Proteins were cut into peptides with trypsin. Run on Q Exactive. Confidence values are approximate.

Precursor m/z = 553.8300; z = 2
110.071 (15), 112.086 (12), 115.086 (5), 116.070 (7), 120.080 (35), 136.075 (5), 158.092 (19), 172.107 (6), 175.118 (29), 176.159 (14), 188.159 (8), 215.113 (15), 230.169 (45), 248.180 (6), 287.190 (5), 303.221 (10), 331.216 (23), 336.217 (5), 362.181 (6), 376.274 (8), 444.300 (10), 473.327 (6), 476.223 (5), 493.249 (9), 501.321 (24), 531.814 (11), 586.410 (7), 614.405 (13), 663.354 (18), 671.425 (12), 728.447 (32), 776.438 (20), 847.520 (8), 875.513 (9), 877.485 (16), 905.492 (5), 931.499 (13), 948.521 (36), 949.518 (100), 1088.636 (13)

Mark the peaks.
230.17 is intact tag, 120.08 is immonium F, 728.45 is b6, 175.12 is y1, 501.32 is b3, 331.22 is b1, 776.44 is y8, 158.09 is y1-NH3, 663.35 is y7, 215.11 is y2-NH3, 614.41 is b4, 671.43 is b5, 112.09 is immonium R-NH3, 303.22 is a1, 444.30 is b2, 493.25 is y5, 875.51 is b7, 847.52 is a7, 586.41 is a4, 362.18 is y3-NH3, 473.33 is a3, 476.22 is y5-NH3

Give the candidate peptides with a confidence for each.
#1 [TMT6plex]-TLGIGGFGR (confidence 99%)